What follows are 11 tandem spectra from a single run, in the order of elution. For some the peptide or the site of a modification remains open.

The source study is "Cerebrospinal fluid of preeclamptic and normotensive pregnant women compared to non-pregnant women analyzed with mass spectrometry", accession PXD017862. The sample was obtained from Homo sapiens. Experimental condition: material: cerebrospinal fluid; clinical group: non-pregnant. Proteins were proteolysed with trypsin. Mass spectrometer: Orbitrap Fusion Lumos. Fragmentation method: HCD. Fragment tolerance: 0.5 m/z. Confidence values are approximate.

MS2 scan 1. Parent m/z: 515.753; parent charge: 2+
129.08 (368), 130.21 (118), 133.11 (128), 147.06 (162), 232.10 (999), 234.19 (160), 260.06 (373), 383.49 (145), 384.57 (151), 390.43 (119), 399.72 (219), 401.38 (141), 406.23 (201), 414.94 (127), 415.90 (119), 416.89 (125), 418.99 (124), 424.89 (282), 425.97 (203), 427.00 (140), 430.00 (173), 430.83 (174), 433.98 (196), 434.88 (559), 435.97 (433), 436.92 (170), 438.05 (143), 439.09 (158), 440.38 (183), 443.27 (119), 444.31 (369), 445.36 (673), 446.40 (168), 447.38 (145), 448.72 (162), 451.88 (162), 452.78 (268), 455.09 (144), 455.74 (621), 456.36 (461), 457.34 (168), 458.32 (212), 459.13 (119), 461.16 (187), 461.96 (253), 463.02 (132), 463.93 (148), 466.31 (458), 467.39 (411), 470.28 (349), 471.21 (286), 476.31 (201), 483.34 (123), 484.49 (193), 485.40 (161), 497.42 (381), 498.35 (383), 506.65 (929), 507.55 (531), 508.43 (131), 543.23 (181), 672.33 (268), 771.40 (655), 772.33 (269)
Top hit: C[+57.0215]VVQ[+0.9840]HTASK, probability 0.99
Share of listed intensity explained: 28%
Bond coverage: 6 of 8
Order taken from the database: C1-V2, T6-A7
Annotation:
129.08 368 y1-H2O
130.21 118 unknown
133.11 128 a1
147.06 162 y1
232.10 999 a2
234.19 160 y2
260.06 373 b2
383.49 145 unknown
384.57 151 unknown
390.43 119 unknown
399.72 219 unknown
401.38 141 unknown
406.23 201 y4
414.94 127 unknown
415.90 119 unknown
416.89 125 unknown
418.99 124 unknown
424.89 282 unknown
425.97 203 unknown
427.00 140 unknown
430.00 173 unknown
430.83 174 unknown
433.98 196 unknown
434.88 559 unknown
435.97 433 unknown
436.92 170 unknown
438.05 143 unknown
439.09 158 unknown
440.38 183 unknown
443.27 119 unknown
444.31 369 unknown
445.36 673 unknown
446.40 168 unknown
447.38 145 unknown
448.72 162 unknown
451.88 162 unknown
452.78 268 unknown
455.09 144 unknown
455.74 621 unknown
456.36 461 unknown
457.34 168 unknown
458.32 212 unknown
459.13 119 unknown
461.16 187 unknown
461.96 253 unknown
463.02 132 unknown
463.93 148 unknown
466.31 458 unknown
467.39 411 unknown
470.28 349 unknown
471.21 286 unknown
476.31 201 unknown
483.34 123 unknown
484.49 193 unknown
485.40 161 unknown
497.42 381 unknown
498.35 383 unknown
506.65 929 precursor-H2O++
507.55 531 unknown
508.43 131 unknown
543.23 181 y5
672.33 268 y6
771.40 655 y7
772.33 269 y7 isotope

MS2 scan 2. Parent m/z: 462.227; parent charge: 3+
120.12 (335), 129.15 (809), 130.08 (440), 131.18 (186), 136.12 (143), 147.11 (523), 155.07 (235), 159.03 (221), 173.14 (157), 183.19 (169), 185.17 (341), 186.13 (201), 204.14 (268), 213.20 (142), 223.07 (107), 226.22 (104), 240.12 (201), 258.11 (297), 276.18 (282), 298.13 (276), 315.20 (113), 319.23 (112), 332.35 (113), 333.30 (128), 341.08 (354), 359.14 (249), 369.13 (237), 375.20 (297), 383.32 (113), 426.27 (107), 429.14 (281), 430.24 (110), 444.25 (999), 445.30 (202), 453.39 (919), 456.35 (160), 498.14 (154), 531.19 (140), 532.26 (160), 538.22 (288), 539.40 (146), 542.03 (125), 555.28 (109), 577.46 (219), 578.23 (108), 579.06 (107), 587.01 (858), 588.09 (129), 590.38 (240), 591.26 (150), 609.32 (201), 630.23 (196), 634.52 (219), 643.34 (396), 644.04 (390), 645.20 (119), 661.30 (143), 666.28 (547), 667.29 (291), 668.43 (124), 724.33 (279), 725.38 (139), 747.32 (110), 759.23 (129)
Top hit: QEATTVSC[+57.0215]FRGK via the M+1 peak, probability 0.75; alternatively GSASSTSM[+15.9949]EKAKGK, probability 0.10
More than one peptide fits the precursor and some of the fragments.
Annotation (top candidate):
120.12 335 imm F
129.15 809 y1-H2O
130.08 440 unknown
131.18 186 unknown
136.12 143 unknown
147.11 523 y1
155.07 235 unknown
159.03 221 unknown
173.14 157 unknown
183.19 169 unknown
185.17 341 unknown
186.13 201 unknown
204.14 268 y2
213.20 142 unknown
223.07 107 unknown
226.22 104 unknown
240.12 201 b2-H2O
258.11 297 b2
276.18 282 unknown
298.13 276 unknown
315.20 113 unknown
319.23 112 unknown
332.35 113 unknown
333.30 128 unknown
341.08 354 unknown
359.14 249 b7++
369.13 237 unknown
375.20 297 unknown
383.32 113 unknown
426.27 107 unknown
429.14 281 unknown
430.24 110 unknown
444.25 999 unknown
445.30 202 unknown
453.39 919 unknown
456.35 160 unknown
498.14 154 unknown
531.19 140 b5
532.26 160 unknown
538.22 288 unknown
539.40 146 unknown
542.03 125 unknown
555.28 109 unknown
577.46 219 unknown
578.23 108 unknown
579.06 107 unknown
587.01 858 unknown
588.09 129 unknown
590.38 240 unknown
591.26 150 unknown
609.32 201 unknown
630.23 196 b6
634.52 219 unknown
643.34 396 unknown
644.04 390 unknown
645.20 119 unknown
661.30 143 unknown
666.28 547 unknown
667.29 291 unknown
668.43 124 unknown
724.33 279 unknown
725.38 139 unknown
747.32 110 unknown
759.23 129 unknown

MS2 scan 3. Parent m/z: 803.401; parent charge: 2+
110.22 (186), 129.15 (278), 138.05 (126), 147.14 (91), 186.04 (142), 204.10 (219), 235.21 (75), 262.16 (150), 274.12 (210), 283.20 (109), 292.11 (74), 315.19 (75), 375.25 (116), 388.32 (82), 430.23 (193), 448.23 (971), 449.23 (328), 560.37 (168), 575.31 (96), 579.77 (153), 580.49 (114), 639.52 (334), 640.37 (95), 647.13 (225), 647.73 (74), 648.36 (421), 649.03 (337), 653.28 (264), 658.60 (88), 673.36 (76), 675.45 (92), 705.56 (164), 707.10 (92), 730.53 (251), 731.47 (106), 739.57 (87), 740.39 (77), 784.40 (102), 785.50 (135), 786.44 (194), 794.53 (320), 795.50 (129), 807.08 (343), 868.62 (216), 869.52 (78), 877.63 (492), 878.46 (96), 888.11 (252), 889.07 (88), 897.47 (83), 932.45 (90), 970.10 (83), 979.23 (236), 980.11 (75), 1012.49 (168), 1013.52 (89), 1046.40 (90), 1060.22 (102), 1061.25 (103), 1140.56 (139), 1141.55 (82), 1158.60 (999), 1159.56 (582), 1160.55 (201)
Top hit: FYHPEKEDGKLN[+0.9840]K, probability 0.98
Share of listed intensity explained: 51%
Bond coverage: 8 of 12
Protein's organism: Homo sapiens
Order taken from the database: F1-Y2, P4-E5, K6-E7, G9-K10
Annotation:
110.22 186 imm H
129.15 278 y1-H2O
138.05 126 unknown
147.14 91 y1
186.04 142 unknown
204.10 219 unknown
235.21 75 unknown
262.16 150 y2
274.12 210 unknown
283.20 109 a2
292.11 74 unknown
315.19 75 unknown
375.25 116 y3
388.32 82 unknown
430.23 193 b3-H2O
448.23 971 b3
449.23 328 b3 isotope
560.37 168 y5
575.31 96 unknown
579.77 153 y10++
580.49 114 unknown
639.52 334 y11-H2O++
640.37 95 unknown
647.13 225 unknown
647.73 74 unknown
648.36 421 y11++
649.03 337 unknown
653.28 264 unknown
658.60 88 unknown
673.36 76 unknown
675.45 92 y6
705.56 164 unknown
707.10 92 unknown
730.53 251 unknown
731.47 106 unknown
739.57 87 unknown
740.39 77 unknown
784.40 102 b6-H2O
785.50 135 b6-NH3
786.44 194 y7-H2O
794.53 320 precursor-H2O++
795.50 129 unknown
807.08 343 unknown
868.62 216 unknown
869.52 78 unknown
877.63 492 unknown
878.46 96 unknown
888.11 252 unknown
889.07 88 unknown
897.47 83 unknown
932.45 90 y8
970.10 83 unknown
979.23 236 unknown
980.11 75 unknown
1012.49 168 unknown
1013.52 89 unknown
1046.40 90 b8
1060.22 102 unknown
1061.25 103 unknown
1140.56 139 y10-H2O
1141.55 82 y10-H2O isotope
1158.60 999 y10
1159.56 582 y10 isotope
1160.55 201 unknown

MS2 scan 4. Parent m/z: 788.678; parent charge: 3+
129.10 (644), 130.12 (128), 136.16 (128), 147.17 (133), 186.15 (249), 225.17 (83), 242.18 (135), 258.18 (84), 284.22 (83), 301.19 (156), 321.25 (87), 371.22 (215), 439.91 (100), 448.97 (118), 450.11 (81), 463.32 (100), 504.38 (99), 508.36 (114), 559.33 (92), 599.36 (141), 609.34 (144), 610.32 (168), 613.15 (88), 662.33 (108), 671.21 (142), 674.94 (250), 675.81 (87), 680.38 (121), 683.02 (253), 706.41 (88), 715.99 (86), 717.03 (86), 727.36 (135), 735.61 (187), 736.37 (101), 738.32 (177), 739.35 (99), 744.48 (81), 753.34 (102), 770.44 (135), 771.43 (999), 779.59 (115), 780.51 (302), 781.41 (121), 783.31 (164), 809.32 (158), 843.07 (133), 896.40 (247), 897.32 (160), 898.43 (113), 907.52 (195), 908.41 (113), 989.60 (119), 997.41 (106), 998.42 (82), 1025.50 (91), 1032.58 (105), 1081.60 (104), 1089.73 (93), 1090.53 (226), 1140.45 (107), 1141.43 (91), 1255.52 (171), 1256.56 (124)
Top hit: GKDSYETSQLDDQ[+0.9840]SAETHSHK, probability 0.95
Share of listed intensity explained: 42%
Bond coverage: 15 of 20
Protein's organism: Homo sapiens
Order taken from the database: G1-K2, S4-Y5, T7-L10
Annotation:
129.10 644 y1-H2O
130.12 128 unknown
136.16 128 imm Y
147.17 133 y1
186.15 249 b2
225.17 83 unknown
242.18 135 unknown
258.18 84 unknown
284.22 83 y2
301.19 156 b3
321.25 87 unknown
371.22 215 y3
439.91 100 unknown
448.97 118 y8++
450.11 81 unknown
463.32 100 unknown
504.38 99 unknown
508.36 114 y4
559.33 92 unknown
599.36 141 unknown
609.34 144 y5
610.32 168 unknown
613.15 88 unknown
662.33 108 b6-H2O
671.21 142 unknown
674.94 250 unknown
675.81 87 unknown
680.38 121 b6
683.02 253 unknown
706.41 88 unknown
715.99 86 unknown
717.03 86 unknown
727.36 135 unknown
735.61 187 unknown
736.37 101 unknown
738.32 177 y6
739.35 99 y6 isotope
744.48 81 unknown
753.34 102 a7
770.44 135 unknown
771.43 999 unknown
779.59 115 unknown
780.51 302 unknown
781.41 121 unknown
783.31 164 unknown
809.32 158 y7
843.07 133 y15++
896.40 247 y8
897.32 160 y8 isotope
898.43 113 unknown
907.52 195 y16++
908.41 113 unknown
989.60 119 unknown
997.41 106 b18++
998.42 82 unknown
1025.50 91 y9
1032.58 105 unknown
1081.60 104 unknown
1089.73 93 unknown
1090.53 226 unknown
1140.45 107 y10
1141.43 91 y10 isotope
1255.52 171 y11
1256.56 124 y11 isotope

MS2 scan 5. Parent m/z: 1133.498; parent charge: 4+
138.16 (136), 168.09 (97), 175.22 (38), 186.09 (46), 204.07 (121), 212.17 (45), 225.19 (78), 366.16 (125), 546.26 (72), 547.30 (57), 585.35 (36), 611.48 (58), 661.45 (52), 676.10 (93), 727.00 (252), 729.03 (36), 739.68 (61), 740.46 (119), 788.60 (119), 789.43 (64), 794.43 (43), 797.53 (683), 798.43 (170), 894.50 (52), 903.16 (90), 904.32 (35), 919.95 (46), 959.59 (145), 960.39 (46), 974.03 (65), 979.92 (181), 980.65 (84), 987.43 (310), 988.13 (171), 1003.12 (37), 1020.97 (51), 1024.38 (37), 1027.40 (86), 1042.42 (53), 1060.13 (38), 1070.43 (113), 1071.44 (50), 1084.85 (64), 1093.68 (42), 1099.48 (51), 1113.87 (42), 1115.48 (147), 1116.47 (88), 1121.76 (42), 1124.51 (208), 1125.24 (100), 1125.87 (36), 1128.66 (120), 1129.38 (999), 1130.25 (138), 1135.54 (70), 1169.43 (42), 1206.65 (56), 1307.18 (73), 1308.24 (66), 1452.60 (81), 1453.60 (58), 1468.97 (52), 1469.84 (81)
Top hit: HSQGLRDQGNQEQDPNISNGEEEEEKEPGEVGTHNDNQER via the M+1 peak, probability 0.80; alternatively HSQGLRDQGNQEQDPNISN[+0.9840]GEEEEEKEPGEVGTHNDNQER, probability 0.05
The 1 Da shift has two readings: isotope or deamidation.
Protein's organism: Homo sapiens
Annotation (top candidate):
138.16 136 unknown
168.09 97 unknown
175.22 38 y1
186.09 46 unknown
204.07 121 unknown
212.17 45 unknown
225.19 78 b2
366.16 125 unknown
546.26 72 y4
547.30 57 unknown
585.35 36 y10++
611.48 58 b11++
661.45 52 unknown
676.10 93 b12++
727.00 252 y13++
729.03 36 unknown
739.68 61 unknown
740.46 119 unknown
788.60 119 unknown
789.43 64 unknown
794.43 43 b7
797.53 683 b14++
798.43 170 unknown
894.50 52 unknown
903.16 90 b16++
904.32 35 unknown
919.95 46 y16++
959.59 145 b17++
960.39 46 unknown
974.03 65 unknown
979.92 181 y26+++
980.65 84 unknown
987.43 310 unknown
988.13 171 unknown
1003.12 37 b18++
1020.97 51 unknown
1024.38 37 unknown
1027.40 86 unknown
1042.42 53 unknown
1060.13 38 b19++
1070.43 113 y9
1071.44 50 y9 isotope
1084.85 64 unknown
1093.68 42 b10
1099.48 51 unknown
1113.87 42 unknown
1115.48 147 unknown
1116.47 88 unknown
1121.76 42 unknown
1124.51 208 unknown
1125.24 100 unknown
1125.87 36 unknown
1128.66 120 precursor-H2O++++
1129.38 999 unknown
1130.25 138 unknown
1135.54 70 unknown
1169.43 42 unknown
1206.65 56 y21++
1307.18 73 y23++
1308.24 66 unknown
1452.60 81 y13
1453.60 58 y13 isotope
1468.97 52 unknown
1469.84 81 unknown

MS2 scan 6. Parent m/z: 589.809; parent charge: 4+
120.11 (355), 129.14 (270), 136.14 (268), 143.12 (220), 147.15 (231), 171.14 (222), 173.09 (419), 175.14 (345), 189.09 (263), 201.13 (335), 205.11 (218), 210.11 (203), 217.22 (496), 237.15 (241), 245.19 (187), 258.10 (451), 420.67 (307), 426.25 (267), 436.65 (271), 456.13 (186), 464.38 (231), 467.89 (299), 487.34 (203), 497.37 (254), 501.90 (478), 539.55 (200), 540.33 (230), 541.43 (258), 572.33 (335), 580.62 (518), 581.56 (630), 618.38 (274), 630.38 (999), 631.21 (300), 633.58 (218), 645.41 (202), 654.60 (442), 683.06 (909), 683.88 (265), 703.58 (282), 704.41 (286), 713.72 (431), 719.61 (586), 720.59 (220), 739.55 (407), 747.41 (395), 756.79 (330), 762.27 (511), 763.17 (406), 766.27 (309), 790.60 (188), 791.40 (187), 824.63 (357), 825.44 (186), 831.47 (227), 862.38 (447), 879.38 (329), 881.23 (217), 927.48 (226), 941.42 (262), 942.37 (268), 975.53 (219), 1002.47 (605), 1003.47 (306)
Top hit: AEEEHLGILGPQ[+0.9840]LHADVGDKVK, probability 0.95
Share of listed intensity explained: 29%
Bond coverage: 13 of 21
Protein's organism: Homo sapiens
Order taken from the database: A1-E2, P11-Q12, L13-H14, A15-D16, V17-G18, D19-V21
Annotation:
120.11 355 unknown
129.14 270 y1-H2O
136.14 268 unknown
143.12 220 unknown
147.15 231 y1
171.14 222 unknown
173.09 419 a2
175.14 345 unknown
189.09 263 unknown
201.13 335 b2
205.11 218 unknown
210.11 203 unknown
217.22 496 unknown
237.15 241 unknown
245.19 187 y4++
258.10 451 unknown
420.67 307 unknown
426.25 267 unknown
436.65 271 y12+++
456.13 186 unknown
464.38 231 unknown
467.89 299 unknown
487.34 203 unknown
497.37 254 unknown
501.90 478 unknown
539.55 200 unknown
540.33 230 unknown
541.43 258 y10++
572.33 335 unknown
580.62 518 unknown
581.56 630 unknown
618.38 274 unknown
630.38 999 unknown
631.21 300 unknown
633.58 218 y18+++
645.41 202 y6
654.60 442 y12++
683.06 909 y13++
683.88 265 unknown
703.58 282 unknown
704.41 286 unknown
713.72 431 unknown
719.61 586 y20+++
720.59 220 unknown
739.55 407 y14++
747.41 395 unknown
756.79 330 unknown
762.27 511 unknown
763.17 406 unknown
766.27 309 b7
790.60 188 unknown
791.40 187 unknown
824.63 357 y16++
825.44 186 unknown
831.47 227 y8
862.38 447 unknown
879.38 329 b8
881.23 217 y17++
927.48 226 unknown
941.42 262 unknown
942.37 268 unknown
975.53 219 unknown
1002.47 605 unknown
1003.47 306 unknown

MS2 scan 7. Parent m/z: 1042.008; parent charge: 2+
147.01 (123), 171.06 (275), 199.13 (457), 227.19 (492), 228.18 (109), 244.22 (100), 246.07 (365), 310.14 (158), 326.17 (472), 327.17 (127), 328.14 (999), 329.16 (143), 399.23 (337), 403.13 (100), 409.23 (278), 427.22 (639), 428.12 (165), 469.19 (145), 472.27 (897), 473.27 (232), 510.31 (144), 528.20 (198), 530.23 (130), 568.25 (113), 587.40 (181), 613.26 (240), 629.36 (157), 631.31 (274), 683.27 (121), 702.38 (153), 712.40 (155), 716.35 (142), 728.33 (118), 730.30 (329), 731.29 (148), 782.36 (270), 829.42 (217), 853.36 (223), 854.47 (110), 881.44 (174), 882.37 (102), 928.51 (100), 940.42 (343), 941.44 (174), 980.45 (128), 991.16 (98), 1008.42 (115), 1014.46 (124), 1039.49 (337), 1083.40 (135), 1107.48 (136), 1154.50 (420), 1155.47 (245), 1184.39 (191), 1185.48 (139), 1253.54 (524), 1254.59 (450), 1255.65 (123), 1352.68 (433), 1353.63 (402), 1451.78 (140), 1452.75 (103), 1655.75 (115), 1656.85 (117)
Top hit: none found

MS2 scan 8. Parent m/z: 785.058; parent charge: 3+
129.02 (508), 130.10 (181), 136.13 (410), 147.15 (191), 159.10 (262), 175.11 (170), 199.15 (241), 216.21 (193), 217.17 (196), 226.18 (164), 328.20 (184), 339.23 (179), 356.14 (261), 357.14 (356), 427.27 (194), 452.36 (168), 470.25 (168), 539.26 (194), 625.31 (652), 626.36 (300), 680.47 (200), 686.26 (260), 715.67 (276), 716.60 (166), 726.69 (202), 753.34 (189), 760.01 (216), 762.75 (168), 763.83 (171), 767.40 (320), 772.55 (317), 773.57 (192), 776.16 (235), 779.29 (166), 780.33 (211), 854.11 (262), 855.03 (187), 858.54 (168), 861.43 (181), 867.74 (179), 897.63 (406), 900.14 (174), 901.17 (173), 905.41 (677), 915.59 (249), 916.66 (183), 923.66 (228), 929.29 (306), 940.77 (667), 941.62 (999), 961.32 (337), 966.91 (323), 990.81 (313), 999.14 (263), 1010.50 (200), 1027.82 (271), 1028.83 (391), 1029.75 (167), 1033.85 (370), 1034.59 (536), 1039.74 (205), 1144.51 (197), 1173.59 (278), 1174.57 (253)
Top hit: ASQSVSSYLAWYQ[+0.9840]QKPGQAPR, probability 0.50; alternatively ASQSVSSYLAWYQQ[+0.9840]KPGQAPR, probability 0.45
Too few site-determining ions to place the modification firmly.
Annotation (top candidate):
129.02 508 unknown
130.10 181 unknown
136.13 410 imm Y
147.15 191 unknown
159.10 262 unknown
175.11 170 y1
199.15 241 unknown
216.21 193 unknown
217.17 196 unknown
226.18 164 unknown
328.20 184 unknown
339.23 179 unknown
356.14 261 b4-H2O
357.14 356 b4-NH3
427.27 194 unknown
452.36 168 unknown
470.25 168 unknown
539.26 194 unknown
625.31 652 y6
626.36 300 y6 isotope
680.47 200 y11++
686.26 260 unknown
715.67 276 unknown
716.60 166 unknown
726.69 202 unknown
753.34 189 y7
760.01 216 unknown
762.75 168 unknown
763.83 171 unknown
767.40 320 unknown
772.55 317 y13++
773.57 192 unknown
776.16 235 unknown
779.29 166 precursor-H2O+++
780.33 211 unknown
854.11 262 y14++
855.03 187 unknown
858.54 168 unknown
861.43 181 unknown
867.74 179 unknown
897.63 406 y15++
900.14 174 unknown
901.17 173 unknown
905.41 677 b9-H2O
915.59 249 unknown
916.66 183 unknown
923.66 228 unknown
929.29 306 unknown
940.77 667 y16++
941.62 999 unknown
961.32 337 unknown
966.91 323 unknown
990.81 313 y17++
999.14 263 unknown
1010.50 200 y9
1027.82 271 unknown
1028.83 391 unknown
1029.75 167 unknown
1033.85 370 y18++
1034.59 536 unknown
1039.74 205 unknown
1144.51 197 unknown
1173.59 278 y10
1174.57 253 y10 isotope

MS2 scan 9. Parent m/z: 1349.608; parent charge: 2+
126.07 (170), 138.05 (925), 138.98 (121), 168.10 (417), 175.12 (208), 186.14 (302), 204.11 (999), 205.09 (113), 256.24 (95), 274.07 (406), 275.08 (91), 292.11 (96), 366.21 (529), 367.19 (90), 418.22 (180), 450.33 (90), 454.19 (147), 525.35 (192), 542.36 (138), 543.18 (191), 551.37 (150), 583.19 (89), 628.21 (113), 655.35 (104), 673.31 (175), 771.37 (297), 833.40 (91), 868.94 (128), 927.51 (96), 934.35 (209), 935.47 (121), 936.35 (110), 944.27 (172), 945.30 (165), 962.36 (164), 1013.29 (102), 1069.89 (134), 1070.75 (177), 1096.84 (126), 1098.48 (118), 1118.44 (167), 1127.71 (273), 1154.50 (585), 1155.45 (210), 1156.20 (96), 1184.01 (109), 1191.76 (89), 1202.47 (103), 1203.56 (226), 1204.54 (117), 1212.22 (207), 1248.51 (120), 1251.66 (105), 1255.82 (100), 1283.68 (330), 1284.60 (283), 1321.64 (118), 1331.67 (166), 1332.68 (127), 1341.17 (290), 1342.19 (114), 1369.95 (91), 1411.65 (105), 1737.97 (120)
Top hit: MGSGLNLC[+57.0215]EPNNKEGYYGYTGAFR, probability 0.99
Share of listed intensity explained: 32%
Bond coverage: 14 of 23
Protein's organism: Homo sapiens
Order taken from the database: M1-G2, L5-N6, P10-N12, G15-Y17, G18-Y19, G21-F23
Annotation:
126.07 170 unknown
138.05 925 unknown
138.98 121 unknown
168.10 417 unknown
175.12 208 y1
186.14 302 unknown
204.11 999 unknown
205.09 113 unknown
256.24 95 unknown
274.07 406 unknown
275.08 91 unknown
292.11 96 unknown
366.21 529 unknown
367.19 90 unknown
418.22 180 a5
450.33 90 y4
454.19 147 unknown
525.35 192 unknown
542.36 138 b6-H2O
543.18 191 b6-NH3
551.37 150 y5
583.19 89 unknown
628.21 113 unknown
655.35 104 b7-H2O
673.31 175 b7
771.37 297 y7
833.40 91 b8
868.94 128 y15++
927.51 96 unknown
934.35 209 y8 or a9
935.47 121 unknown
936.35 110 unknown
944.27 172 unknown
945.30 165 unknown
962.36 164 b9
1013.29 102 unknown
1069.89 134 y18++
1070.75 177 unknown
1096.84 126 unknown
1098.48 118 unknown
1118.44 167 unknown
1127.71 273 unknown
1154.50 585 y10
1155.45 210 unknown
1156.20 96 unknown
1184.01 109 y20++
1191.76 89 unknown
1202.47 103 unknown
1203.56 226 unknown
1204.54 117 unknown
1212.22 207 y21++
1248.51 120 unknown
1251.66 105 unknown
1255.82 100 y22++
1283.68 330 y11
1284.60 283 y11 isotope
1321.64 118 unknown
1331.67 166 unknown
1332.68 127 unknown
1341.17 290 unknown
1342.19 114 unknown
1369.95 91 unknown
1411.65 105 y12
1737.97 120 unknown

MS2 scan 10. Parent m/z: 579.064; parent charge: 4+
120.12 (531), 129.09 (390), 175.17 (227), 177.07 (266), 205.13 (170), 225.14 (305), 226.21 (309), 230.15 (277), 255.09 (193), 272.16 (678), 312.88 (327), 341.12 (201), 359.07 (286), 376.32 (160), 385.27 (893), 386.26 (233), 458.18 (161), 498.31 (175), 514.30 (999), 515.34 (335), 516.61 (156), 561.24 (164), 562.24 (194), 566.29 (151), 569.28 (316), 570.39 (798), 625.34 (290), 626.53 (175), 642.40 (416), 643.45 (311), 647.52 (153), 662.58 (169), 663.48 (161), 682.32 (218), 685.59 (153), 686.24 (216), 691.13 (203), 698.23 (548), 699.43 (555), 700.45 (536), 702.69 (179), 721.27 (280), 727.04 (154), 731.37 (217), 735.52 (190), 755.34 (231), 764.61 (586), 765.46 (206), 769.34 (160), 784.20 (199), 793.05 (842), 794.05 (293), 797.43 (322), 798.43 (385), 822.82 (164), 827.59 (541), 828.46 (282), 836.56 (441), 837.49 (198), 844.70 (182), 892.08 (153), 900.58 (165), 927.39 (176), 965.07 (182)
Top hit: GFSPKDVLVRWLQ[+0.9840]GSQELPR, probability 0.90
Share of listed intensity explained: 43%
Bond coverage: 11 of 19
Order taken from the database: G1-F2, S3-V7, R10-Q13
Annotation:
120.12 531 imm F
129.09 390 unknown
175.17 227 y1
177.07 266 a2
205.13 170 b2
225.14 305 unknown
226.21 309 unknown
230.15 277 unknown
255.09 193 y2-NH3
272.16 678 y2
312.88 327 unknown
341.12 201 unknown
359.07 286 unknown
376.32 160 unknown
385.27 893 y3
386.26 233 y3 isotope
458.18 161 unknown
498.31 175 unknown
514.30 999 y4
515.34 335 y4 isotope
516.61 156 unknown
561.24 164 unknown
562.24 194 unknown
566.29 151 unknown
569.28 316 unknown
570.39 798 unknown
625.34 290 y5-NH3
626.53 175 unknown
642.40 416 y5
643.45 311 unknown
647.52 153 unknown
662.58 169 unknown
663.48 161 unknown
682.32 218 unknown
685.59 153 unknown
686.24 216 y11++
691.13 203 b12-H2O++
698.23 548 unknown
699.43 555 unknown
700.45 536 unknown
702.69 179 unknown
721.27 280 unknown
727.04 154 unknown
731.37 217 b7
735.52 190 y12++
755.34 231 unknown
764.61 586 b13++
765.46 206 unknown
769.34 160 y7-NH3
784.20 199 unknown
793.05 842 b14++
794.05 293 unknown
797.43 322 unknown
798.43 385 unknown
822.82 164 unknown
827.59 541 unknown
828.46 282 unknown
836.56 441 b15++
837.49 198 unknown
844.70 182 unknown
892.08 153 unknown
900.58 165 b16++
927.39 176 unknown
965.07 182 b17++

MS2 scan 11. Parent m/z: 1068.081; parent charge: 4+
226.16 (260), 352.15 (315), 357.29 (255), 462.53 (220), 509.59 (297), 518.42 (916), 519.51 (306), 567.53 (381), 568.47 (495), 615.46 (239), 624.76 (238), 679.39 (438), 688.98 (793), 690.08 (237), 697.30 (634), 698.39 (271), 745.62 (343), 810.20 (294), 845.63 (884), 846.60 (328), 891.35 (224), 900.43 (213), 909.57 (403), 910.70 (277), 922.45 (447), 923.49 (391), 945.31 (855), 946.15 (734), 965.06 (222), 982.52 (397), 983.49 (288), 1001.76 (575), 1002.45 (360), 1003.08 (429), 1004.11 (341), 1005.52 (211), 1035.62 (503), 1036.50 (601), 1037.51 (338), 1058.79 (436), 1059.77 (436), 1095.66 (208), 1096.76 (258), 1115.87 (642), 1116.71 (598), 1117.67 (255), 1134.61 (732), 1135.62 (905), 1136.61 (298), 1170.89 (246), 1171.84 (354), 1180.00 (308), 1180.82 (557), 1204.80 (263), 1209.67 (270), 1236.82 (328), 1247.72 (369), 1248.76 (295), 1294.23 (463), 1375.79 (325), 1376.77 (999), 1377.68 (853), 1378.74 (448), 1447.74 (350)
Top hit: TIHLTMPQLVLQGSYDLQDLLAQAELPAILHTELNLQK via the M+1 peak, probability 0.55; alternatively TIHLTMPQLVLQGSYDLQ[+0.9840]DLLAQAELPAILHTELNLQK, probability 0.15; alternatively TIHLTMPQLVLQGSYDLQDLLAQ[+0.9840]AELPAILHTELNLQK, probability 0.10
Annotation (top candidate):
226.16 260 unknown
352.15 315 b3
357.29 255 unknown
462.53 220 unknown
509.59 297 unknown
518.42 916 b9++
519.51 306 unknown
567.53 381 unknown
568.47 495 unknown
615.46 239 y5
624.76 238 b11++
679.39 438 unknown
688.98 793 unknown
690.08 237 unknown
697.30 634 b6
698.39 271 b6 isotope
745.62 343 y13++
810.20 294 y14++
845.63 884 y15++ or y7
846.60 328 unknown
891.35 224 unknown
900.43 213 unknown
909.57 403 y16++
910.70 277 unknown
922.45 447 b8
923.49 391 unknown
945.31 855 unknown
946.15 734 unknown
965.06 222 unknown
982.52 397 y8
983.49 288 y8 isotope
1001.76 575 unknown
1002.45 360 unknown
1003.08 429 unknown
1004.11 341 unknown
1005.52 211 unknown
1035.62 503 b9
1036.50 601 unknown
1037.51 338 unknown
1058.79 436 unknown
1059.77 436 unknown
1095.66 208 y9
1096.76 258 unknown
1115.87 642 y20++
1116.71 598 unknown
1117.67 255 unknown
1134.61 732 b10
1135.62 905 unknown
1136.61 298 unknown
1170.89 246 unknown
1171.84 354 unknown
1180.00 308 y21++
1180.82 557 unknown
1204.80 263 unknown
1209.67 270 unknown
1236.82 328 unknown
1247.72 369 b11
1248.76 295 b11 isotope
1294.23 463 unknown
1375.79 325 b12
1376.77 999 y12
1377.68 853 y12 isotope
1378.74 448 unknown
1447.74 350 y26++